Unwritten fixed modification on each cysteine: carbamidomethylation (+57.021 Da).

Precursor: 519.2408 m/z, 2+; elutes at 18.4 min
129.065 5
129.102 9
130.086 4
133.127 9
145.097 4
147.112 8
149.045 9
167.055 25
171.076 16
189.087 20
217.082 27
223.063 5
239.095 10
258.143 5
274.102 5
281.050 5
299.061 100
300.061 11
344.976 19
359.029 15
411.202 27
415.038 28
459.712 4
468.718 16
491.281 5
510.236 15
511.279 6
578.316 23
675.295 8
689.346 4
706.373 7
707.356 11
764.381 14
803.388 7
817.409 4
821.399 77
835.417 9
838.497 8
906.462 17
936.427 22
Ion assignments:
m/z 147.112: y1
m/z 491.281: y4
m/z 578.316: y5
m/z 707.356: y6
m/z 764.381: y7
m/z 821.399: y8
m/z 411.202: y8++
m/z 936.427: y9
m/z 468.718: y9++
m/z 217.082: b2
m/z 274.102: b3
m/z 129.102: y1-H2O
m/z 130.086: y1-NH3
m/z 258.143: y2-H2O
m/z 689.346: y6-H2O
m/z 803.388: y8-H2O
m/z 459.712: y9-H2O++
m/z 189.087: a2
m/z 510.236: parent-H2O++
ID: TDGGESSKEK
Certainty: 99%
Chemical formula: C40H68N12O20; Calculated mass: 1036.4673 Da; Bonds covered: 7 of 9; Taxon: Homo sapiens

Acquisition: This sample is of Homo sapiens origin. Experimental condition: strain: HEK293T; material: cells; extract: FLAG pull-down of PP7-tagged RNA. Digestion of the proteins employed trypsin. Acquisition details: instrument Orbitrap Fusion, fragmentation HCD.